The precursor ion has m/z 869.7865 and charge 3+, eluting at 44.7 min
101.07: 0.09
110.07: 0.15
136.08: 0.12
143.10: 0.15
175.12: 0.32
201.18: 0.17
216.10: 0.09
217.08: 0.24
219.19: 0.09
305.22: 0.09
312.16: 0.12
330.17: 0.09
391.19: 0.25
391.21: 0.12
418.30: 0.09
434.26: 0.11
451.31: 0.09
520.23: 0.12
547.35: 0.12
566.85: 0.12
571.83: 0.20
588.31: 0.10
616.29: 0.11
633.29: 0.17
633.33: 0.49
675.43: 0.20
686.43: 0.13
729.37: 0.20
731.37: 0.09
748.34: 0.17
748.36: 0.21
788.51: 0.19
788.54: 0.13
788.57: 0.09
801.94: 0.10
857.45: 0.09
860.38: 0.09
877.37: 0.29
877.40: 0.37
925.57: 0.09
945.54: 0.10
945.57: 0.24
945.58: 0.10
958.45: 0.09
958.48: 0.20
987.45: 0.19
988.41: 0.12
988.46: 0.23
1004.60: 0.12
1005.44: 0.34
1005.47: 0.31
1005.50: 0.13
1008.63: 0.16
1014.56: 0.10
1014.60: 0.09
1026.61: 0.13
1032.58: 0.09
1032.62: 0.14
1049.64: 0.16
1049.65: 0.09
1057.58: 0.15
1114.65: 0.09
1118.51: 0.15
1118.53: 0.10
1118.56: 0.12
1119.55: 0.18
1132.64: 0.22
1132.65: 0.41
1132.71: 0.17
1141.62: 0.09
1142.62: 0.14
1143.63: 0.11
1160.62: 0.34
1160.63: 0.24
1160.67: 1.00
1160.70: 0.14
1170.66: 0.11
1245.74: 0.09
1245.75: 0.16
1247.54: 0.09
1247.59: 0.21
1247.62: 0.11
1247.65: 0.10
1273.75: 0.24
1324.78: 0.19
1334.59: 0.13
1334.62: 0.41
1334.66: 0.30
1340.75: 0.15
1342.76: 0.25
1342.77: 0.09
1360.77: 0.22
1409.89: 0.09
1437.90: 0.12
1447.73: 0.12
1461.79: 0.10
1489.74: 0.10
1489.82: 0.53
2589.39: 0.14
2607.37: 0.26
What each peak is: 175.12: y1, 391.19: y3, 520.23: y4, 633.33: y5, 748.34: y6, 877.40: y7, 1005.44: y8, 1118.53: y9, 1247.59: y10, 1334.62: y11, 418.30: b1, 945.57: b5, 1032.58: b6, 1160.67: b7, 1273.75: b8, 1360.77: b9, 1489.82: b10, 801.94: b11^2+, 616.29: y5-17, 987.45: y8-18, 988.41: y8-17, 1014.60: b6-18, 1143.63: b7-17, 571.83: b7-18^2+, 1342.76: b9-18, 1004.60: a6, 1245.75: a8, 312.16: int. LES-18, 330.17: int. LES, 101.07: imm. Q, 988.46: y8-18 isotope
Putative IDs: {"[iTRAQ8plex]-IRELESQISELQEDLESER": 0.99}
PTMs: an iTRAQ 8-plex tag on the N-terminus | Mass error: +1.3 ppm | Intensity explained: 41% | Backbone bonds with an ion: 14 of 18 | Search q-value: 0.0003 | Measured neutral mass: 2606.338 Da | Residues the ladder does not order: R2-E5, S17-E18

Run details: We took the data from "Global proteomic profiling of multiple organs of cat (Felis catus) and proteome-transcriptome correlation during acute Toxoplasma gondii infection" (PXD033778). Organism(s): Felis catus. Sample conditions: time: 7 days post-infection. The digestion used trypsin. MS instrument: TripleTOF 5600.